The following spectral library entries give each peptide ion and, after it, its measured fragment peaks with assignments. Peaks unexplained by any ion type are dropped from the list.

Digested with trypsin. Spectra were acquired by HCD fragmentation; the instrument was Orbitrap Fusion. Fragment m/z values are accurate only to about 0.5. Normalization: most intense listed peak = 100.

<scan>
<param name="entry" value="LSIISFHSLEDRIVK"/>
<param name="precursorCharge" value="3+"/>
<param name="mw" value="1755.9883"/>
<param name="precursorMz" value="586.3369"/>
<peak_mz>129.15 147.11 173.01 201.16 296.16 314.13 548.70 666.00 713.53 722.53 778.83 798.52 813.58 822.52 872.38 959.48 960.47 1096.52 1097.54 1243.73 1244.69 1330.67 1331.63</peak_mz>
<int>37 25 42 41 19 9 27 70 13 89 35 18 19 100 15 31 12 15 8 4 3 7 6</int>
<label>"y1-H2O+" "y1+" "a2+" "b2+" "b3-H2O+" "b3+" "y9++ or y14+++" "y11++" "y12-H2O++" "y12++" "y13++" "b7+" "y14-H2O++" "y14++" "y7+" "y8+" "y8+ isotope" "y9+" "y9+ isotope" "y10+" "y10+ isotope" "y11+" "y11+ isotope"</label>
</scan>
Certainty: very high

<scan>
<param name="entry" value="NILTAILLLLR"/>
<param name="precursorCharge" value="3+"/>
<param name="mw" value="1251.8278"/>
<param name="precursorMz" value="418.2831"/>
<peak_mz>201.10 270.19 288.15 340.99 361.25 370.31 383.18 426.91 721.48 739.47 811.56 852.53 853.50</peak_mz>
<int>19 16 16 3 4 38 6 4 3 100 3 7 4</int>
<label>"y3++" "y2-H2O+" "y2+" "b3+" "b7-H2O++" "b7++" "y3-H2O+" "b8++" "b7-H2O+" "b7+" "y7+" "b8+" "b8+ isotope"</label>
</scan>
Certainty: very high

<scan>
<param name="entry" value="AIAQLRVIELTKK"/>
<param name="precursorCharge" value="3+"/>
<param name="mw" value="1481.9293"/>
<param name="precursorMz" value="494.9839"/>
<peak_mz>129.08 147.07 157.11 185.08 275.24 327.20 376.24 469.27 550.48 614.52 641.14 650.08 706.61 731.35 732.34 830.42</peak_mz>
<int>25 6 55 14 4 2 3 2 5 9 9 100 7 6 2 1</int>
<label>"y1-H2O+" "y1+" "a2+" "b2+" "y2+" "b6++" "y3+" "a5+" "y9++" "y10++" "y11-H2O++" "y11++" "y12++" "y6+" "y6+ isotope" "y7+"</label>
</scan>
Certainty: high

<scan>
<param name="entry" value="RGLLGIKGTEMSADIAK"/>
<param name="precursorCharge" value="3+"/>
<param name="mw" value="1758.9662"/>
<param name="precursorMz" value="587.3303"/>
<peak_mz>129.27 147.18 201.25 218.29 331.34 389.46 440.29 448.93 497.37 498.39 575.88 581.51 582.41 604.27 605.30 610.43 611.42 706.54 715.49 735.35 738.50 807.54 864.34 865.34 965.42 966.39 1004.44 1005.45 1022.42 1023.40 1150.56 1151.50 1156.59 1429.80 1430.76</peak_mz>
<int>79 35 7 29 22 15 25 9 31 8 19 45 61 23 7 75 25 17 100 23 19 6 16 8 11 5 8 3 41 21 5 3 1 2 2</int>
<label>"a1+" "y1+" "y2-NH3+" "y2+" "y3+" "b8-H2O++" "b4+" "b9++" "b5+" "b5+ isotope" "y11++" "p-H2O+++" "a6+" "y6+" "y6+ isotope" "b6+" "b6+ isotope" "b14-H2O++" "b14++" "y7+" "b7+" "b16++" "y8+" "y8+ isotope" "y9+" "y9+ isotope" "y10-H2O+" "y10-H2O+ isotope" "y10+" "y10+ isotope" "y11+" "y11+ isotope" "b11+" "b14+" "b14+ isotope"</label>
</scan>
Certainty: very high

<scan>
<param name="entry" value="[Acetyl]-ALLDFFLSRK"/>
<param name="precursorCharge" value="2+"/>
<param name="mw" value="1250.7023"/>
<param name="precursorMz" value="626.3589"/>
<peak_mz>129.11 147.08 199.15 227.08 312.18 340.21 390.18 399.30 455.18 456.70 486.26 503.29 504.33 513.36 569.94 602.22 650.33 651.33 797.40 798.41 894.41 895.40 912.40 913.38 1007.57 1025.50 1026.54 1105.58 1138.64 1139.69</peak_mz>
<int>12 6 15 79 5 17 14 14 14 12 3 23 6 26 21 7 41 12 51 20 7 8 100 40 3 41 17 3 4 1</int>
<label>"y1-H2O+" "y1+" "a2+" "b2+" "a3+" "b3+" "y3+" "y6++" "b4+" "y7++" "y4-NH3+" "y4+" "y4+ isotope" "y8++" "y9++" "b5+" "y5+" "y5+ isotope" "y6+" "y6+ isotope" "y7-H2O+" "y7-NH3+" "y7+" "y7+ isotope" "y8-H2O+" "y8+" "y8+ isotope" "b9+" "y9+" "y9+ isotope"</label>
</scan>
Certainty: very high